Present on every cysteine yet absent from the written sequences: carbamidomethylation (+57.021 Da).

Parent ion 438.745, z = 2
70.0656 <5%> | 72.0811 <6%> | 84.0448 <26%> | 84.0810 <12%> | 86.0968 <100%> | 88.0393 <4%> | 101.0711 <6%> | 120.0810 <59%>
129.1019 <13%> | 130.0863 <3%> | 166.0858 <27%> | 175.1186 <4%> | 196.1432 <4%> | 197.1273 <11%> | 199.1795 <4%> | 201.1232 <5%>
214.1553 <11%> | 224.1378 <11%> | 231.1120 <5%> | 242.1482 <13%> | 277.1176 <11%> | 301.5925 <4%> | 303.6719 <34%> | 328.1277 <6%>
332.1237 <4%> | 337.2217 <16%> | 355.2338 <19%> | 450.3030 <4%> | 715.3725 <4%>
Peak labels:
* 166.0858 = y(1)
* 242.1482 = b(2)
* 355.2338 = b(3)
* 277.1176 = y(2)-17
* 224.1378 = b(2)-18
* 337.2217 = b(3)-18
* 450.3030 = b(4)-18
* 101.0711 = a(1)
* 214.1553 = a(2)
* 84.0448 = Q-17 immonium
* 86.0968 = L/I immonium
* 88.0393 = D immonium
* 120.0810 = F immonium
Peptide call: QLLIDQF, 80%
Precursor neutral mass: 875.475 Da

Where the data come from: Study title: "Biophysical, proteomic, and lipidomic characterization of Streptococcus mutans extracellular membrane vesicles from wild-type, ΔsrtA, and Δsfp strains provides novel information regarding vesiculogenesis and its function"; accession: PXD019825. The origin of the sample is Streptococcus mutans serotype C. Enzyme used for proteolysis: trypsin. Spectra were acquired on Q Exactive HF.